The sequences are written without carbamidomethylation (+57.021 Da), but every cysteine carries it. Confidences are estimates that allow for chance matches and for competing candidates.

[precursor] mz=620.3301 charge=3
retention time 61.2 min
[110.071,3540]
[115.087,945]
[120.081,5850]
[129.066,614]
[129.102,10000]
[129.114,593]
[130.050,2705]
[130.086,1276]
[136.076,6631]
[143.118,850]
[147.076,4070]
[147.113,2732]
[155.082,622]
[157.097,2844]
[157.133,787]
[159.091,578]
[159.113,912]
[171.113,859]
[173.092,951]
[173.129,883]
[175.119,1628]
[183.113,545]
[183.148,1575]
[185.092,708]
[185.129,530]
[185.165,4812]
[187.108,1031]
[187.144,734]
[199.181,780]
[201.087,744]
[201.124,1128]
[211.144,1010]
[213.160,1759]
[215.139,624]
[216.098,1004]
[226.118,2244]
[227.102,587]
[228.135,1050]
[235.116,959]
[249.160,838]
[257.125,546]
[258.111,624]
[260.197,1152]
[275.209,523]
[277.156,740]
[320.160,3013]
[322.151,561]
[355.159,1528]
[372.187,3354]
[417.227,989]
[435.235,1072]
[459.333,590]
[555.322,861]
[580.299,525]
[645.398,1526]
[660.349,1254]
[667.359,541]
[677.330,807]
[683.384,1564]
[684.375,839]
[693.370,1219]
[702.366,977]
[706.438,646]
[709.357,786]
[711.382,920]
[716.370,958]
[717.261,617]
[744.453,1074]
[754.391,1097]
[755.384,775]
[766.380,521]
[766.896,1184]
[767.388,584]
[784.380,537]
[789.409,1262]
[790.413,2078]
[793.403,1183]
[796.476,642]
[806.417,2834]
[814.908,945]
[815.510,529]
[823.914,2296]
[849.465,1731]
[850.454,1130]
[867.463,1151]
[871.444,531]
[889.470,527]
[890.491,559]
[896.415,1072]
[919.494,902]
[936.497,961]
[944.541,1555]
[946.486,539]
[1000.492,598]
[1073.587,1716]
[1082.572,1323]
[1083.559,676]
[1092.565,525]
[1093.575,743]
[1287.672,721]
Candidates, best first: {"VLNTGSDVEEAVADALKK": "confident"}
Formula: C79H135N21O30 | Mass error: +0.1 ppm | Backbone bonds with an ion: 12 of 17 | Protein: CLIP-associating protein 2 (CLASP2, O75122) | Position in protein: 591-608 | Taxon: Homo sapiens | Neutral mass: 1857.968 Da | Order taken from the database: V1-L2, G5-S6, D7-V8, A13-D14, A15-L16
Ions assigned: 147.11 y1 | 275.21 y2 | 459.33 y4 | 645.40 y6 | 744.45 y7 | 815.51 y8 | 944.54 y9 | 1073.59 y10 | 1287.67 y12 | 716.37 y14++ | 766.90 y15++ | 823.91 y16++ | 213.16 b2 | 129.10 y1-H2O | 130.09 y1-NH3 | 814.91 y16-H2O++ | 871.44 y17-H2O++ | 185.17 a2

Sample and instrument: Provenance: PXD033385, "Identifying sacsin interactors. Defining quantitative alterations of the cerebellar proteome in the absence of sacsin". Species in the dataset: Homo sapiens and Mus musculus. The sample: strain: C57BL/6; material: cerebellum; genotype: Sacs knockout; extract: whole tissue lysate (8 M urea); method: Orbitrap Exploris 480. The protein sample was treated with trypsin for digestion. The peptide ions were fragmented by HCD.